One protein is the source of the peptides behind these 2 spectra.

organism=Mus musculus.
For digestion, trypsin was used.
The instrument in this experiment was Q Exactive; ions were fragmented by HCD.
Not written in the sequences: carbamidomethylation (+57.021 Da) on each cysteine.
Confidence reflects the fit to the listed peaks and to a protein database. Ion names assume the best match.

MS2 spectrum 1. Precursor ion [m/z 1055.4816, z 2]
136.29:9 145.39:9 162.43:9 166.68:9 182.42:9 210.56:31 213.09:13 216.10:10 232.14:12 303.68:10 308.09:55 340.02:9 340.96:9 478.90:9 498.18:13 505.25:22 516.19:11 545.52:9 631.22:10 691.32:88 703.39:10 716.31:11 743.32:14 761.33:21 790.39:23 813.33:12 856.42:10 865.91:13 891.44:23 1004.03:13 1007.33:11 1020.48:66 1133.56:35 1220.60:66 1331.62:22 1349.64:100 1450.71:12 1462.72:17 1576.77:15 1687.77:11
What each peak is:
232.14 → y2 +GR
505.25 → y4 +CL
691.32 → y6 +GE
790.39 → y7 +V
891.44 → y8 +T
1020.48 → y9 +E
1133.56 → y10 +L
1220.60 → y11 +S
1349.64 → y12 +E
1462.72 → y13 +I
1576.77 → y14 +N
761.33 → b7
1331.62 → y12-18
516.19 → b5-18
631.22 → b6-17
743.32 → b7-18
ID: SSETENIESLETVGECLGR, confident

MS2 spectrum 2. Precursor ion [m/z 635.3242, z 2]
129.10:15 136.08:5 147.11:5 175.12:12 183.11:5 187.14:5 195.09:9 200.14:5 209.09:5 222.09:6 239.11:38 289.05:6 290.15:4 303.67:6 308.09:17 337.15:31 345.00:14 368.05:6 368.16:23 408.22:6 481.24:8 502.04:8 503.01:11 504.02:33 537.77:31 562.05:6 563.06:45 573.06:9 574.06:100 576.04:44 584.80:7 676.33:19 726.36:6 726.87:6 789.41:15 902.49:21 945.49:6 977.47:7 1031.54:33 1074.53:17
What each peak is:
175.12 → y1 +R
290.15 → y2 +D
676.33 → y6
789.41 → y7 +L
902.49 → y8 +I
1031.54 → y9 +E
584.80 → y10(2+) +H
239.11 → b2 +TH
368.16 → b3 +E
481.24 → b4 +I
ID: THEILGSLEDR, confident

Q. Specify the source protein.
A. Nestin (Nes, Q6P5H2).